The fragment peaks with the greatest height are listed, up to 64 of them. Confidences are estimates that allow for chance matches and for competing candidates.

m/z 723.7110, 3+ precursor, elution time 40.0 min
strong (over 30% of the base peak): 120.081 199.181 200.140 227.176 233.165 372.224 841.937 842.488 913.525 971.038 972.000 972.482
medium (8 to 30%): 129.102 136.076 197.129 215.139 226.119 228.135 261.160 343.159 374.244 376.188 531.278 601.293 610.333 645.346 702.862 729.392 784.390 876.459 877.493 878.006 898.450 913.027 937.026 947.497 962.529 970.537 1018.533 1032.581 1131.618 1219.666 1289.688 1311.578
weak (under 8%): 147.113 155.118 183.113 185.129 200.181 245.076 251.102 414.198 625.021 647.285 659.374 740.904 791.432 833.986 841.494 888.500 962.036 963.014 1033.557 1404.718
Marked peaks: 147.113 [y1 +K], 372.224 [y3 +PQ], 601.293 [y5 +ND], 729.392 [y6 +K], 876.459 [y7 +F], 947.497 [y8 +A], 1018.533 [y9 +A], 1131.618 [y10 +L], 1289.688 [y12 +GT], 645.346 [y12²⁺], 1404.718 [y13 +D], 702.862 [y13²⁺], 784.390 [y14²⁺ +Y], 898.450 [y16²⁺ +ID], 227.176 [b2 +LL], 374.244 [b3 +F], 841.937 [b15²⁺], 129.102 [y1-H2O], 199.181 [a2], 185.129 [internal-LA], 197.129 [internal-TL-H2O], 215.139 [internal-TL], 226.119 [internal-PQ], 233.165 [internal-LF-CO], 261.160 [internal-LF], 376.188 [internal-FID], 120.081 [F immonium], 136.076 [Y immonium]
Peptide candidates:
#1 LLFIDYDGTLAAFKNDPQK 0.99
Modifications: none
Elemental formula: C101H153N23O30
Calculated monoisotopic mass: 2168.1154 Da
Precursor error: -1.9 ppm
Matched intensity: 48%
Bond coverage: 14 of 18
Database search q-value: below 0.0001
Measured neutral mass: 2168.111 Da

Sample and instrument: Species in the dataset: Cellulophaga lytica and Pseudosulfitobacter pseudonitzschiae. The study examines how coculture on agar affects the proteomes of the marine bacteria Pseudosulfitobacter pseudonitzschiae SW and Cellulophaga lytica PlyA2, which interact through microbial hitchhiking. Monocultures of each strain and cocultures were grown on rich marine agar, with four biological replicate plates per condition, and analysed by label-free shotgun proteomics. Sample conditions: material: cells from agar colonies; medium: RMAR agar (1.2% agar). Proteolysis was carried out with trypsin. Peptides were fragmented with HCD and the spectra were recorded on Orbitrap Exploris 480.